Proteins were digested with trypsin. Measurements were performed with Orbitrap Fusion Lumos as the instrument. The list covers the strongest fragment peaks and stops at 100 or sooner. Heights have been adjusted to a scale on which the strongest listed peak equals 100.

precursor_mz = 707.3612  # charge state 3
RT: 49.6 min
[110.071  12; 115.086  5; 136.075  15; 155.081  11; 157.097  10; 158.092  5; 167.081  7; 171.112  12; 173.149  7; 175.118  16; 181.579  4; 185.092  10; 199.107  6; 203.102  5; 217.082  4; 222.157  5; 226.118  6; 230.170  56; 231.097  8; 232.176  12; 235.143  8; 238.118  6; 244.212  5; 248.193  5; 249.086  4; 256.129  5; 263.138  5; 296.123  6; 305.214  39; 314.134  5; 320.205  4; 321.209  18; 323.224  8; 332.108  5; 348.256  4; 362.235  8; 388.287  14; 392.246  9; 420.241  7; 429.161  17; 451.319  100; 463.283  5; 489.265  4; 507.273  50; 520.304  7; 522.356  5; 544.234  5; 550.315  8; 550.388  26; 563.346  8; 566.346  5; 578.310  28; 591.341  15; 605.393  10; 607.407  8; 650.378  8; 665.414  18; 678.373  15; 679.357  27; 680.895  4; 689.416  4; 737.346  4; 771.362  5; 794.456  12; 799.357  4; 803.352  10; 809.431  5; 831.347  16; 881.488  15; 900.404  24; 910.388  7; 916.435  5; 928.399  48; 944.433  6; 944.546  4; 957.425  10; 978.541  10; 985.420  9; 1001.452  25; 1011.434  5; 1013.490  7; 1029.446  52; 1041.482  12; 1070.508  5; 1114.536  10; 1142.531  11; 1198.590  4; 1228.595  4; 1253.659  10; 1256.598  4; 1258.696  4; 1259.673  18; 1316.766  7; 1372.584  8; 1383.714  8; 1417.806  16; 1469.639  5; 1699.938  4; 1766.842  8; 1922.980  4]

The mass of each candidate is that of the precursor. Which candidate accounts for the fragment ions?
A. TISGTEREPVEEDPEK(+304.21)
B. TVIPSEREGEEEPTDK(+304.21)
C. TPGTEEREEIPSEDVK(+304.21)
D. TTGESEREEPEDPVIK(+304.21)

C, i.e. TPGTEEREEIPSEDVK(+304.21).

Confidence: near certain
Interpreted peaks: a2 (171.11) | b2 (199.11) | b3-H2O (238.12) | b3 (256.13) | int(PSE-H2O) (296.12) | tag ion (305.21) | int(PSE) (314.13) | int(SED) (332.11) | int(PSED) (429.16) | y1 (451.32) | int(EERE) (544.23) | y2 (550.39) | y3 (665.41) | b7 (771.36) | y4 (794.46) | y5 (881.49) | b8 (900.40) | y6 (978.54) | a9 (1001.45) | b9-H2O (1011.43) | b9 (1029.45) | a10 (1114.54) | b10 (1142.53)